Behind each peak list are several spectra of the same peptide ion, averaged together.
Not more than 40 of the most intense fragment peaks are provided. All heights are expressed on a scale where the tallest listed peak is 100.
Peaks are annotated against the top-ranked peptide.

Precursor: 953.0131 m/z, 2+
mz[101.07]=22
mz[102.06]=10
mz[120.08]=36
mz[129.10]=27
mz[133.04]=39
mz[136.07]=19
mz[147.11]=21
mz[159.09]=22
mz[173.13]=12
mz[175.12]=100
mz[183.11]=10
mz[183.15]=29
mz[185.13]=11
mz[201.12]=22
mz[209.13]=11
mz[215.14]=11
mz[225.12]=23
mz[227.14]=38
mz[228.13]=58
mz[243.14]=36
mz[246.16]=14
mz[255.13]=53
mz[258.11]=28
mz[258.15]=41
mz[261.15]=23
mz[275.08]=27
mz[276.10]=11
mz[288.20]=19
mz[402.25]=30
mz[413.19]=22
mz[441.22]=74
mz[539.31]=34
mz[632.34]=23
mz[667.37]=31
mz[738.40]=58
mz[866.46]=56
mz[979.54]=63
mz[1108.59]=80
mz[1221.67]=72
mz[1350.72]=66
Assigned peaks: immonium Q at 101.07 | immonium E at 102.06 | y1 at 175.12 | int. AL at 185.13 | int. LE-28 at 215.14 | int. LE-18 at 225.12 | int. LN at 228.13 | int. LE at 243.14 | y2 at 288.20 | y3 at 402.25 | y4 at 539.31 | y5 at 667.37 | y6 at 738.40 | y7 at 866.46 | y8 at 979.54 | y9 at 1108.59 | y10 at 1221.67 | y11 at 1350.72
Proposed peptide: (+42.01)-TLNALEIELQAQHNLR
P(correct): 99%
Modified residues: acetylation on the N-terminus
Calculated mass: 1904.0116 Da
Matched intensity: 56%
Bonds covered: 11 of 15

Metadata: The sample under study is from Homo sapiens. Ion dissociation was performed by HCD.